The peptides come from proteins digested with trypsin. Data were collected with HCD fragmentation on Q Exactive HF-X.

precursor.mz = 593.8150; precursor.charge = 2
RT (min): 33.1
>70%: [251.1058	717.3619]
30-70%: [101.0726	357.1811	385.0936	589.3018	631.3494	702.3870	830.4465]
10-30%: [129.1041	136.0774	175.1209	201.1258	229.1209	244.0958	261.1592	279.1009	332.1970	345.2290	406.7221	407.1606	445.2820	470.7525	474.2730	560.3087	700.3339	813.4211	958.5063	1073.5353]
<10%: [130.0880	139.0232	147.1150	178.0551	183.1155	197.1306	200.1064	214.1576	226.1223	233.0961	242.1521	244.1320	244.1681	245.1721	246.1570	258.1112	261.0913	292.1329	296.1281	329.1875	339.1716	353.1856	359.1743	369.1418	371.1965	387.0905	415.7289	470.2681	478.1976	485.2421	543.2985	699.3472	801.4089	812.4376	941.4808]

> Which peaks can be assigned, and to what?
175.1209: y1
246.1570: y2
345.2290: y3
474.2730: y4
589.3018: y5
717.3619: y6
830.4465: y7
415.7289: y7²⁺
958.5063: y8
1073.5353: y9
229.1209: b2
357.1811: b3
470.2681: b4
699.3472: y6-H2O
700.3339: y6-NH3
812.4376: y7-H2O
813.4211: y7-NH3
406.7221: y7-H2O²⁺
941.4808: y8-NH3
470.7525: y8-H2O²⁺
339.1716: b3-H2O
201.1258: a2
329.1875: a3
214.1576: int. QL-CO
242.1521: int. QL
244.0958: int. DQ
485.2421: int. DQLQ
101.0726: immonium Q

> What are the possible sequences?
IDQLQN[Deamidated]EVAR - 99%

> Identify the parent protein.
Cell division regulator GpsB (gpsB, A0AB35FZB7, Leuconostoc gelidum), residues 48 to 57; number of other genes with the same peptide: 2.